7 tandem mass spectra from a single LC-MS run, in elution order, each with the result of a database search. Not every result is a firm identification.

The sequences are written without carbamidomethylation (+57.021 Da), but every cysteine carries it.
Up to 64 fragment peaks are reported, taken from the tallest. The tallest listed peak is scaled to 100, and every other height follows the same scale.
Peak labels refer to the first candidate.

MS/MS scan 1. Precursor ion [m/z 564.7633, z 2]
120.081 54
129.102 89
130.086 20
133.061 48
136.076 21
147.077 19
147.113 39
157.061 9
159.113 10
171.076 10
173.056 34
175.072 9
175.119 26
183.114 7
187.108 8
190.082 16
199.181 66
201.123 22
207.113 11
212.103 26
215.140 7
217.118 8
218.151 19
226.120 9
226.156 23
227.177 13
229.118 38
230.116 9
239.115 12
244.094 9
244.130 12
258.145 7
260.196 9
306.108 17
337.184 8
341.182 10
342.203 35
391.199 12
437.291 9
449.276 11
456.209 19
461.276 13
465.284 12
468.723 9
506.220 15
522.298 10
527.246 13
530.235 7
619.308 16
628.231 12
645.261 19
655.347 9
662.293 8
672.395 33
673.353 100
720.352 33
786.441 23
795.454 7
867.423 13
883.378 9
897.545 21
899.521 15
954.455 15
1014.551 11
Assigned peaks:
120.081,Imm-F
147.077,a_2
157.061,b_2-H2O
175.072,b_2
175.119,y_1
244.094,b_3-H2O
391.199,y_3
468.723,y_8-H2O++
506.220,y_4
619.308,y_5
720.352,y_6
867.423,y_7
954.455,y_8
Interpretation: SSSFTLDESR
How sure: very strong, 99%

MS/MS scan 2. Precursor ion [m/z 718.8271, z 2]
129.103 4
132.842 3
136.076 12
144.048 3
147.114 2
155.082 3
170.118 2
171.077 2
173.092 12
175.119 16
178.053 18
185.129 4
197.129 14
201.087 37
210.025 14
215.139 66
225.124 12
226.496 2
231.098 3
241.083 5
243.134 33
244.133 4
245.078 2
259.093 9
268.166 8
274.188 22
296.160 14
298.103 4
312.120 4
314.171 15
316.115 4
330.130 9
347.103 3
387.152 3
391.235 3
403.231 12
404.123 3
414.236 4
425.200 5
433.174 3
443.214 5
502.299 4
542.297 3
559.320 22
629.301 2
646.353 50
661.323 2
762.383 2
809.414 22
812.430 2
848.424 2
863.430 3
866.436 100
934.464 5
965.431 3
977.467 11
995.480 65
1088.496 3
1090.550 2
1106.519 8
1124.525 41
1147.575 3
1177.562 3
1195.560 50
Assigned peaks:
129.103,y_1-H2O
147.114,y_1
347.103,b_3
404.123,b_4
661.323,y_5
762.383,y_6
863.430,y_7
934.464,y_8
1090.550,y_10
1147.575,y_11
Interpretation: [+43.0058]-DMGGVATTHEFTK
How sure: very weak, 30%

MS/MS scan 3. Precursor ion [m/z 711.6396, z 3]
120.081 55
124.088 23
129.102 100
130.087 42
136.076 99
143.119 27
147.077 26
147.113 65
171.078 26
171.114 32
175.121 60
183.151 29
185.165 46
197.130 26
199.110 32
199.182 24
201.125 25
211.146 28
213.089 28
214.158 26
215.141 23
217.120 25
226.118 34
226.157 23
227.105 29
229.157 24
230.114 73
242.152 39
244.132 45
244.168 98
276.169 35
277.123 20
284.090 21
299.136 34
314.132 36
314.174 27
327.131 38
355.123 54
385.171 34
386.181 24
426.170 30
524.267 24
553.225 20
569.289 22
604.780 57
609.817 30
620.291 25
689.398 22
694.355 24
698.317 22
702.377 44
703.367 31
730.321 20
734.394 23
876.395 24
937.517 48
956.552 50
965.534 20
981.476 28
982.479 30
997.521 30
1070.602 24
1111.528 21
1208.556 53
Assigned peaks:
136.076,Imm-Y
175.121,y_1
284.090,b_3-NH3
355.123,b_4-NH3
426.170,b_5-NH3
553.225,y_4
730.321,y_12++
Interpretation: QGDAAVMYGGLESYHAM[+15.9949]CR selected as M+1
How sure: weak, 40%
Alternatives: KVKCDATETTSCSECSNR [very weak, 15%]
More than one peptide fits the precursor and some of the fragments.

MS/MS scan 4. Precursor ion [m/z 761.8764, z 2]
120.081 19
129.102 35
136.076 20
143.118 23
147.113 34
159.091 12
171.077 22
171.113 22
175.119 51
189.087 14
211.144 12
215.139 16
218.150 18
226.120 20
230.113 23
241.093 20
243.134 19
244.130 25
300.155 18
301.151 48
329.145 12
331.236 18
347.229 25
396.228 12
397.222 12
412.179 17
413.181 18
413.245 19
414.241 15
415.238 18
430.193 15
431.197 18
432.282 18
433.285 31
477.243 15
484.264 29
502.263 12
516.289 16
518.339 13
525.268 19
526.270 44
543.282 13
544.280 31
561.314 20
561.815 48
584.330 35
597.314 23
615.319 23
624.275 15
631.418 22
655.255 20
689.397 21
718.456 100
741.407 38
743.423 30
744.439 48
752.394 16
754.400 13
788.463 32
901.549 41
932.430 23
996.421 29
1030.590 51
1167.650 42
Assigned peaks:
129.102,y_1-H2O
143.118,a_2
147.113,y_1
171.113,b_2
413.181,y_7++
413.245,b_4
655.255,y_5
754.400,b_8
932.430,y_9-CH4SO
996.421,y_9
Interpretation: LGIELGNGISNM[+15.9949]CK selected as M+1
How sure: moderate, 65%

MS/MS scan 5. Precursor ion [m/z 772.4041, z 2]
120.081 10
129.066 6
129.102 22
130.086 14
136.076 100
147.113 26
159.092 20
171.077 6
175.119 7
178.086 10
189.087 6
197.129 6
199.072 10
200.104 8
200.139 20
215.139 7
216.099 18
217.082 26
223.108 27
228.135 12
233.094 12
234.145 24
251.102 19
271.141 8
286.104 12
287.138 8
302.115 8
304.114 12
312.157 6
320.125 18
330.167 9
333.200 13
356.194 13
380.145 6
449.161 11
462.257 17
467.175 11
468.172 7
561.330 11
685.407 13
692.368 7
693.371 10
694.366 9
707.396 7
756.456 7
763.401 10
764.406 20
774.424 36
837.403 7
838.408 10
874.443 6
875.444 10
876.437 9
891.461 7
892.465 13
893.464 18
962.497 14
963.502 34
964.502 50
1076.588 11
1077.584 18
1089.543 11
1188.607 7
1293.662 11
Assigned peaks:
129.102,y_1-H2O
130.086,y_1-NH3
136.076,Imm-Y
147.113,y_1
159.092,Imm-W
200.139,a_2
228.135,b_2
356.194,b_3
837.403,b_7
838.408,b_7 13C
Interpretation: NLQVHMNPYLWK selected as M+1
How sure: weak, 45%

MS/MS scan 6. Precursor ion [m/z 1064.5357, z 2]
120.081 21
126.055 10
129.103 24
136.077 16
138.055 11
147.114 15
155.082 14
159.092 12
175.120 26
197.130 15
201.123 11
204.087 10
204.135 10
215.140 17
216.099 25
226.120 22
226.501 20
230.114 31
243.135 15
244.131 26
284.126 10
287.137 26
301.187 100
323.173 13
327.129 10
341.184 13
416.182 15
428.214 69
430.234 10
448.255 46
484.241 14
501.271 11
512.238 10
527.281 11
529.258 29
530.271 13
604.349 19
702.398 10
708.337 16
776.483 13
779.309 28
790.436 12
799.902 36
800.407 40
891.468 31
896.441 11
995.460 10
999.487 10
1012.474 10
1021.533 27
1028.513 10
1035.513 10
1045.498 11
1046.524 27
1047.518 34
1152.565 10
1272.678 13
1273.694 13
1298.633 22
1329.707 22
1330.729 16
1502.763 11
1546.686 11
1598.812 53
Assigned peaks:
120.081,Imm-F
129.103,y_1-H2O
147.114,y_1
159.092,Imm-W
204.135,y_2
215.140,a_2
226.120,int. APG
243.135,b_2
287.137,int. TNA
301.187,y_3
327.129,int. PGDG
416.182,int. ETNA
448.255,y_4
501.271,a_5
512.238,b_5-NH3
529.258,b_5
604.349,y_6
790.436,y_7
799.902,y_16++
800.407,y_16++ 13C
891.468,y_8
1272.678,y_12
1329.707,y_13
1598.812,y_16
Interpretation: LETNAPGDGPNAVTWGVFPGK selected as M+1
How sure: very strong, 99%

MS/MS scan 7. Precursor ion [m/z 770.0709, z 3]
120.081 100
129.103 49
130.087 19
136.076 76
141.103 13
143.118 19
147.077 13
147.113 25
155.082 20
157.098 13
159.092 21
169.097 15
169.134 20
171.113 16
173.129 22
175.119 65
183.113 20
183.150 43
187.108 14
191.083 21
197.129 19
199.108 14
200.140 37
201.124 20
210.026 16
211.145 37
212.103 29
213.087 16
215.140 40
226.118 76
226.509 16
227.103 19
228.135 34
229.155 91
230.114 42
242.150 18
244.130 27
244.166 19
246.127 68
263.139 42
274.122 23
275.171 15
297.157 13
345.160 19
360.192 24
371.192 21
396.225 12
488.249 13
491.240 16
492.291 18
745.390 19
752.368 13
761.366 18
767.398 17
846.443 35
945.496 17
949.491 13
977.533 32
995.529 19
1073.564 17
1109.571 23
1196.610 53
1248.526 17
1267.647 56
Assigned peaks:
129.103,y_1-H2O
130.087,y_1-NH3
136.076,Imm-Y
147.113,y_1
187.108,y_2-NH3
215.140,a_2
246.127,y_5++
275.171,y_3
371.192,b_3
491.240,y_5
767.398,y_7
977.533,y_9
Interpretation: IEQLLYENPETPIYITDAGK selected as M+1
How sure: weak, 45%

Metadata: Sample species: Sporothrix sp. Extracellular vesicles were isolated from two sporotrichosis agents, Sporothrix brasiliensis and Sporothrix schenckii, grown on solid medium, and their protein cargo was characterised by label-free proteomics to find shared and species-specific components. Three biological replicates per species were run, mostly in technical duplicate. The peptides result from digestion with trypsin. Spectra were acquired by HCD fragmentation; the instrument was Orbitrap Exploris 480.